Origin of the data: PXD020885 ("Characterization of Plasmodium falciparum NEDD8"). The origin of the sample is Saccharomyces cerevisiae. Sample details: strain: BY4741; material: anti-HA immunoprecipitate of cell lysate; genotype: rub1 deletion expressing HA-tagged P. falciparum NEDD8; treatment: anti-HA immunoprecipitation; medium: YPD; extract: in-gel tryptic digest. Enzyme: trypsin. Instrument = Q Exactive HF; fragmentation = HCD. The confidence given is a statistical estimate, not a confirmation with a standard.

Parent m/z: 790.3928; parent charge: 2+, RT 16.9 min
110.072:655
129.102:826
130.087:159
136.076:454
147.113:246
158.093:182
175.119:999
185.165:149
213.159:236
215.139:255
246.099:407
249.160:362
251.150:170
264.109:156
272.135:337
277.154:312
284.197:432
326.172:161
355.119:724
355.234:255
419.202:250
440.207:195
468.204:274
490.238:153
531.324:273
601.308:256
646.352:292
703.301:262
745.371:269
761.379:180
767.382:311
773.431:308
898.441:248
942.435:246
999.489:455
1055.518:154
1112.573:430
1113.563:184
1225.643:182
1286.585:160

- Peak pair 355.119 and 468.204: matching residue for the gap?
  The match is leucine or isoleucine (L/I): gap 113.085, residue mass 113.084.

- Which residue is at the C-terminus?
  Residue: arginine (R).

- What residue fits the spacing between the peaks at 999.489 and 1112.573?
  Gap of 113.084 observed, consistent with residue mass 113.084 for leucine or isoleucine (L/I).

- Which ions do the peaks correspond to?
  175.119 (y1) | 531.324 (y5) | 646.352 (y6) | 761.379 (y7) | 898.441 (y8) | 999.489 (y9) | 1112.573 (y10) | 1225.643 (y11) | 355.119 (b3) | 468.204 (b4) | 158.093 (y1-NH3) | 440.207 (a4) | 110.072 (Imm-H)

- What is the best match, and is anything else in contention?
  GC[+57.0215]HLLTHDDVIGSR (prob. 99%)

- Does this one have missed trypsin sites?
  It has none.

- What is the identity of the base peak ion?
  The peak at m/z 175.119 is assigned to y1, which represents the last residue (R), charge 1+.

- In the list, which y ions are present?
  y1, y5, y6, y7, y8, y9, y10 and y11.